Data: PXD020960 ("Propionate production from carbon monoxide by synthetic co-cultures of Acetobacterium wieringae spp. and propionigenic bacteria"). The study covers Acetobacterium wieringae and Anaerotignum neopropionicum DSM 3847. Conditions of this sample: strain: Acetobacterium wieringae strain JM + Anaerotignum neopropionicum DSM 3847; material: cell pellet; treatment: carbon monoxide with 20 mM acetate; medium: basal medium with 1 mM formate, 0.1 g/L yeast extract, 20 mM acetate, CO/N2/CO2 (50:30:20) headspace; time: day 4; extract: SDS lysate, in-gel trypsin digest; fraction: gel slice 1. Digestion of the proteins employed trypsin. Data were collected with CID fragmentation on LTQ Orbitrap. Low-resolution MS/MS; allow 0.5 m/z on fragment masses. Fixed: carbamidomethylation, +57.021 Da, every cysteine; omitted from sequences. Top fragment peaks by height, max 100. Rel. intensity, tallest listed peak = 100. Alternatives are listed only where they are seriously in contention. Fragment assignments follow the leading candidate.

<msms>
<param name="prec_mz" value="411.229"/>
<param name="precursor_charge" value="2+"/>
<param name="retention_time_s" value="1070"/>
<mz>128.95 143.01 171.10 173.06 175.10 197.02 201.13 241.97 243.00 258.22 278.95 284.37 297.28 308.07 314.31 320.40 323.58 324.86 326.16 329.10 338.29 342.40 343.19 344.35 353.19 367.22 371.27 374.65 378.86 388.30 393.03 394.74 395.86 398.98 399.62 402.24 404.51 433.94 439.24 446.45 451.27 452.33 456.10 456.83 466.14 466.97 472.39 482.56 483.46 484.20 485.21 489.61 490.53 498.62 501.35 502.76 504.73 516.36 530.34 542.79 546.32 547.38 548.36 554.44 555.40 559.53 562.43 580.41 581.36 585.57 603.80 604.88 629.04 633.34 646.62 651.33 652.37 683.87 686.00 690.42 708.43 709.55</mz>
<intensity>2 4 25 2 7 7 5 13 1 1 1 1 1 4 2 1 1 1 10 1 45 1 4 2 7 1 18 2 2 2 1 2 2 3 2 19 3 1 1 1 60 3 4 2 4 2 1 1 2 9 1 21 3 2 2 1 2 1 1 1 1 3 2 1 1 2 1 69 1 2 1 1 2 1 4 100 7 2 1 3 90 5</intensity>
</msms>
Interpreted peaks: a(2) at 143.01, b(2) at 171.10, y(1) at 175.10, b(3) at 241.97, y(5)++ at 326.16, y(2) at 338.29, a(4) at 343.19, b(4)-H2O at 353.19, b(4) at 371.27, precursor-H2O++ at 402.24, y(3) at 451.27, y(3) M+1 at 452.33, b(5)-H2O at 466.14, b(5) at 484.20, b(5) M+1 at 485.21, y(4) at 580.41, y(4) M+1 at 581.36, y(5) at 651.33, y(5) M+1 at 652.37, y(6)-H2O at 690.42, y(6) at 708.43, y(6) M+1 at 709.55
Matches:
1. LGAEIYR (0.99)
Calculated monoisotopic mass: 820.4443 Da | Order not shown by the fragments: none